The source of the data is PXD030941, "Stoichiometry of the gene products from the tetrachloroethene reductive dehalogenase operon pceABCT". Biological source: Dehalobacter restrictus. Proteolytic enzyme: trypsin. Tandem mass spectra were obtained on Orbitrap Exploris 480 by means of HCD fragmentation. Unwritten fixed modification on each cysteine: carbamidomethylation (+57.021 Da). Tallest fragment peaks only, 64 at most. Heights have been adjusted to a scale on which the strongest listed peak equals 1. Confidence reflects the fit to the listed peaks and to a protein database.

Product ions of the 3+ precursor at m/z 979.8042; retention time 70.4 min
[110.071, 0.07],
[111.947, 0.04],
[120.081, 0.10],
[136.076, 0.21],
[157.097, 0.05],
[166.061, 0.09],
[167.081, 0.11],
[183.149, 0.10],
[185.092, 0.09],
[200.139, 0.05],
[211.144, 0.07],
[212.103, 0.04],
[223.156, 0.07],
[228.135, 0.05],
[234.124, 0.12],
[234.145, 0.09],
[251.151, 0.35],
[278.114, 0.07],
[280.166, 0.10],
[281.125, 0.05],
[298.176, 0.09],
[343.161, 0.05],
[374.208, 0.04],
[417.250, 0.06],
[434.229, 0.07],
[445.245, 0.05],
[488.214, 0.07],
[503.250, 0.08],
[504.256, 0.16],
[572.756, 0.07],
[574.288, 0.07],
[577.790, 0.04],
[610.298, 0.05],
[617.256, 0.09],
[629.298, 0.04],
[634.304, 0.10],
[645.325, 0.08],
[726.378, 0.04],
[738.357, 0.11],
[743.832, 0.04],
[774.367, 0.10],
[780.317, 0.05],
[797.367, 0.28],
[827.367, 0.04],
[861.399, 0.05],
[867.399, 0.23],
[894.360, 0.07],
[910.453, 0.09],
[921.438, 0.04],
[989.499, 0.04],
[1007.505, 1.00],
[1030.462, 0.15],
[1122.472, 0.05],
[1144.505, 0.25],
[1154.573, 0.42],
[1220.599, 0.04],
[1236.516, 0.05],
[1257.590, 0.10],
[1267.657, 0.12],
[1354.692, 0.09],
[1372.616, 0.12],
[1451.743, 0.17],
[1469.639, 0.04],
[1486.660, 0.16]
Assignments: y2 +SK = 234.145 | y4 +AE = 434.229 | y6 +EA = 634.304 | y7 +Y = 797.367 | y8 +I = 910.453 | y9 +P = 1007.505 | y9^2+ = 504.256 | y10 +F = 1154.573 | y10^2+ = 577.790 | y11 +L = 1267.657 | y12 +S = 1354.692 | y13 +P = 1451.743 | y13^2+ = 726.378 | b2 +LH = 251.151 | b5 +PDF = 610.298 | b6 +Q = 738.357 | b7 +E = 867.399 | b8 +Y = 1030.462 | b9 +N = 1144.505 | b9^2+ = 572.756 | b10 +I = 1257.590 | b10^2+ = 629.298 | b11 +D = 1372.616 | b12 +N = 1486.660 | b12^2+ = 743.832 | y9-H2O = 989.499 | b12-NH3 = 1469.639 | b14-NH3^2+ = 827.367 | a2 = 223.156 | int. PS-CO = 157.097 | int. PS-H2O = 167.081 | int. PI-CO = 183.149 | int. PS = 185.092 | int. NI-CO = 200.139 | int. PI = 211.144 | int. NP = 212.103 | int. NI = 228.135 | int. YN = 278.114 | int. PSL-H2O = 280.166 | int. PSL = 298.176 | int. NID = 343.161 | int. PIY = 374.208 | int. PSLF = 445.245 | int. PDFQ = 488.214 | int. PIYE = 503.250 | int. PIYEA = 574.288 | int. PDFQE = 617.256 | int. PIYEAA = 645.325 | int. PDFQEY = 780.317 | H immonium = 110.071 | F immonium = 120.081 | Y immonium = 136.076
Interpretation: LHPDFQEYNIDNPSLFPIYEAAESK
Est. probability: 99%
Formula: C135H193N31O43
Calculated mass: 2936.3869 Da
Precursor mass error: +1.3 ppm
Matched intensity: 89%
Observed mass: 2936.391 Da
Order not shown by the fragments: L1-H2, P3-F5, E20-A21, A22-E23, S24-K25